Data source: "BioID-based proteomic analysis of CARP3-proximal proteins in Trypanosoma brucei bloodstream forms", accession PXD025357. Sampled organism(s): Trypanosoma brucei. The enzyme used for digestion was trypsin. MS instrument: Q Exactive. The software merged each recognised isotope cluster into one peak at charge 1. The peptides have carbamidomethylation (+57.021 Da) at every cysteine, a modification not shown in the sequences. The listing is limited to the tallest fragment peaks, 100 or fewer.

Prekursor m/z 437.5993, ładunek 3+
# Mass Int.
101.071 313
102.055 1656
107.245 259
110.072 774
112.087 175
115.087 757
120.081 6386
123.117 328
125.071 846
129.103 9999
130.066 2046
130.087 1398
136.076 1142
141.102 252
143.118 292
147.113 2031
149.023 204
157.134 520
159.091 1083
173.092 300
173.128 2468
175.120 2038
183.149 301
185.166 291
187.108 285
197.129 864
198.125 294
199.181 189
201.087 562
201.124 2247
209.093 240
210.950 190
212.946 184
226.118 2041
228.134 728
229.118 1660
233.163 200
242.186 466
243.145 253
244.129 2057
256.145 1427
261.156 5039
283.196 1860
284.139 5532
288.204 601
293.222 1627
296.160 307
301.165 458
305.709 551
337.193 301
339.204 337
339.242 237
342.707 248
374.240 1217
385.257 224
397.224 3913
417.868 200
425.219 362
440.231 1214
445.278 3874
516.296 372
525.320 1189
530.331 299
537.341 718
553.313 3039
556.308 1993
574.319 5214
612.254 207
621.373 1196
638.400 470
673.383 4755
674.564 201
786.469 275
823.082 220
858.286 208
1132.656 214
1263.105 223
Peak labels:
y1 +K	147.11
y2 +N	261.16
y3 +L	374.24
y4 +A	445.28
y5 +E	574.32
y6 +V	673.38
y6++	337.19
y7 +L	786.47
b2 +LK	242.19
b3 +P	339.24
b4 +W	525.32
b5 +L	638.40
y1-H2O	129.10
y1-NH3	130.09
y2-H2O	243.15
y2-NH3	244.13
y5-H2O	556.31
b5-NH3	621.37
internal-PWL	397.22
immonium E	102.06
immonium W	159.09
Best hit: LKPWLVEALNK
Confidence in the match: confident
Mods: none
Elemental formula: C63H103N15O15
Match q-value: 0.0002